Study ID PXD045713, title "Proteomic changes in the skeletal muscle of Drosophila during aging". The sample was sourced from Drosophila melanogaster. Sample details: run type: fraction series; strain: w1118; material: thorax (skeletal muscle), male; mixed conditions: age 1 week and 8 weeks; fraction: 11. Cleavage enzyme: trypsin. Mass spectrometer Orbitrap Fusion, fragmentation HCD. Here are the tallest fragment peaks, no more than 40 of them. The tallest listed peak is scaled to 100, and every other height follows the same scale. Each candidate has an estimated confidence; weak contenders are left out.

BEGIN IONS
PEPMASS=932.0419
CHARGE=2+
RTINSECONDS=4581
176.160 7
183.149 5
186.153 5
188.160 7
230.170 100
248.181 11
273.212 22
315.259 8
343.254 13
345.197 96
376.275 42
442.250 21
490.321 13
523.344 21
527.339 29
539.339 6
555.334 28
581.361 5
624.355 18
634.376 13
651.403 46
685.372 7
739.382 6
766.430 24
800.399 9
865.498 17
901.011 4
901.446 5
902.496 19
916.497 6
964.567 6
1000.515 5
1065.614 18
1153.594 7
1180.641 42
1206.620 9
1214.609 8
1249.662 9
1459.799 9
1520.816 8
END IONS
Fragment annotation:
| m/z | ion |
|---|---|
| 376.28 | y1 |
| 1520.82 | y11 |
| 343.25 | b1 |
| 490.32 | b2 |
| 315.26 | a1 |
| 230.17 | intact tag |
Ranked matches:
* [+229.1629]-LFLNGQTELQNK[+229.1629] | 90%
Mods: a TMT 6/10/11-plex tag on the N-terminus and a TMT 6/10/11-plex tag on K12; Molecular formula: C78[13C]8H141N19[15N]2O24; Calculated monoisotopic mass: 1862.0667 Da; Error: +1.3 ppm; Explained intensity: 25%; Bonds covered: 3 of 11; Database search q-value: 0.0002; Protein match: Phosphatidylinositol 4-kinase alpha (Pi4KIIIalpha, Q9U1K8); Protein positions: 430-441; Order not fixed by the main ion series: L3-N11